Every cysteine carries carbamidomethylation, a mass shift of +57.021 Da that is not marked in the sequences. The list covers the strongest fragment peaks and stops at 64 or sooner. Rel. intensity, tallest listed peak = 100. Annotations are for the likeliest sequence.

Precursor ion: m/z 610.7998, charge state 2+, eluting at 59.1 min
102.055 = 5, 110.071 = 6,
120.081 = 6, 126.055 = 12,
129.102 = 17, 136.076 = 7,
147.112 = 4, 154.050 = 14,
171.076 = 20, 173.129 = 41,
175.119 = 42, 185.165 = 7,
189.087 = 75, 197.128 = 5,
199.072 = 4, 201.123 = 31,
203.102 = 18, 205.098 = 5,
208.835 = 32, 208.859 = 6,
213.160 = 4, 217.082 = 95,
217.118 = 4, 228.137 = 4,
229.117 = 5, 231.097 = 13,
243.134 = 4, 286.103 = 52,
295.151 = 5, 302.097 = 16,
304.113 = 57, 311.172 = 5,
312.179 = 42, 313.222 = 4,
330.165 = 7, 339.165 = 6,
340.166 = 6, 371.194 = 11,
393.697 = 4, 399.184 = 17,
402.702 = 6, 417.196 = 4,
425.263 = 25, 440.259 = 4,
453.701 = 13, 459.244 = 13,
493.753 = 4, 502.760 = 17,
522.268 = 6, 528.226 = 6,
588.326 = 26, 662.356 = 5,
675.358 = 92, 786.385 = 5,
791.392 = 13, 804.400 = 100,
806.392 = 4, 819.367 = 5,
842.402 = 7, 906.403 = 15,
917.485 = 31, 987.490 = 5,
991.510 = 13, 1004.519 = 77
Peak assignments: 804.40: y6 | 217.08: b2 | 675.36: y5 | 1004.52: y8 | 189.09: a2 | 304.11: b3 | 286.10: b3-H2O | 175.12: y1 | 312.18: y2 | 173.13: internal SL-CO | 201.12: internal SL | 917.49: y7 | 588.33: y4 | 425.26: y3 | 399.18: b4-H2O | 502.76: y8²⁺ | 459.24: y7²⁺ | 330.17: internal ESL | 136.08: imm Y | 110.07: imm H | 402.70: y6²⁺ | 528.23: b5-H2O | 102.06: imm E | 295.15: y2-NH3 | 786.39: y6-H2O | 987.49: y8-NH3 | 199.07: b2-H2O | 243.13: internal LE | 417.20: b4 | 493.75: y8-H2O²⁺ | 393.70: y6-H2O²⁺
Call: SESLESYIHR (prob. 0.99)
Mods: none | Elemental formula: C52H81N15O19 | Calculated monoisotopic mass: 1219.5833 Da | Precursor mass error: +1.4 ppm | Intensity explained: 75% | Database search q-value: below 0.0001 | Protein match: Ribonuclease Y (rny, A0A3Q8CYA6) | Location: 436-445 | Species: Liquorilactobacillus hordei | Observed mass: 1219.585 Da | Order taken from the database: S1-E2

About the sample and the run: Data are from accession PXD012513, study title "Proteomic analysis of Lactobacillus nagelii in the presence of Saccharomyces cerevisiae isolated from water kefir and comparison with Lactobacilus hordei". Experimental condition: organism: Liquorilactobacillus hordei; strain: TMW 1.1822; material: whole culture cells; treatment: none (single culture); time: 10 hour; medium: water kefir medium. For digestion, trypsin was used. Precursors were fragmented using HCD; instrument: Q Exactive HF.